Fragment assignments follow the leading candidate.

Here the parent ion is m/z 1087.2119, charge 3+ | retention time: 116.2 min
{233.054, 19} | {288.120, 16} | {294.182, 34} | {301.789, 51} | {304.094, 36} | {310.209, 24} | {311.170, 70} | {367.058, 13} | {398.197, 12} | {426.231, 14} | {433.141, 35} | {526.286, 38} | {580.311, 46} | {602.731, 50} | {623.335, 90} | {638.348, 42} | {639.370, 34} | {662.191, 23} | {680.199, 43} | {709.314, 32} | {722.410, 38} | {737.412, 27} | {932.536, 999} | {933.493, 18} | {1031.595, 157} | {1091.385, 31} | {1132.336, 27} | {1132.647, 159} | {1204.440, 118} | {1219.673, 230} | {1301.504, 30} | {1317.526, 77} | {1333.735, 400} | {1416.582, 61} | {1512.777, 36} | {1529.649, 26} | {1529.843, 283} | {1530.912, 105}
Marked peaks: none
Potential peptides: no reliable match
Measured neutral mass: 3258.614 Da

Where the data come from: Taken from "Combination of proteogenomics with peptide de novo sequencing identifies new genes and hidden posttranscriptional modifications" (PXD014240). Sampled organism(s): Sordaria macrospora. Sample details: strain: R19027 (wild type); genotype: wild type; genome: PRJNA391581; material: mycelium; time: 7 days; medium: BMM liquid medium; method: trypsin digestion, pH 8. Proteins were cut into peptides with trypsin.